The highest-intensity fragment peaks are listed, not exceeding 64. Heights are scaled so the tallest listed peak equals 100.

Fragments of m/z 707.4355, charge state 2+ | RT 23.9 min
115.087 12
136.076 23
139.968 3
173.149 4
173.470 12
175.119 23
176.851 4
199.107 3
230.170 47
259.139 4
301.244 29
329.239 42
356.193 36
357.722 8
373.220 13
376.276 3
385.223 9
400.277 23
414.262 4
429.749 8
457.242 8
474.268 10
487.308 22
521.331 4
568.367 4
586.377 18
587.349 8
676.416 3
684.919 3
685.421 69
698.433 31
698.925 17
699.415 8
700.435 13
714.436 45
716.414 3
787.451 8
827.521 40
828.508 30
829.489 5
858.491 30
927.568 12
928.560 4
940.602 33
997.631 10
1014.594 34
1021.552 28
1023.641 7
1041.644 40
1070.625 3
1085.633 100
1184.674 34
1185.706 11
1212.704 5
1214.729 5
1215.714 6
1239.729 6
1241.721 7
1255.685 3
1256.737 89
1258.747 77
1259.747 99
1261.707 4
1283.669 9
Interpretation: (tmt)-VASVQLLTPTR, 0.99
Modified residues: a TMT 6/10/11-plex tag on the N-terminus
Intensity explained: 50%
Backbone bonds with an ion: 9 of 10
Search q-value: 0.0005
Organism: Chlamydomonas reinhardtii
Observed mass: 1412.856 Da
Order not shown by the fragments: P9-T10
Peak assignments:
m/z 1085.633: y10
m/z 230.170: whole tag
m/z 714.436: b5
m/z 329.239: b1
m/z 1041.644: b8
m/z 827.521: b6
m/z 356.193: y3-NH3
m/z 1014.594: y9
m/z 940.602: b7
m/z 698.433: precursor-H2O 2+
m/z 301.244: a1
m/z 400.277: b2
m/z 175.119: y1
m/z 487.308: b3
m/z 586.377: b4
m/z 698.925: precursor-NH3 2+
m/z 700.435: y6
m/z 373.220: y3
m/z 927.568: y8
m/z 474.268: y4
m/z 457.242: y4-NH3
m/z 587.349: y5
m/z 1023.641: b8-H2O
m/z 568.367: b4-H2O
m/z 259.139: y2-NH3
m/z 199.107: TP internal

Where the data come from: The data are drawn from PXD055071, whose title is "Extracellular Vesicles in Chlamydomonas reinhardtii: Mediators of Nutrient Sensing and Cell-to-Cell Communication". Source species: Chlamydomonas reinhardtii. Recorded for this sample: material: extracellular vesicles from culture medium. Protease used: trypsin. Acquired on Orbitrap Fusion with HCD.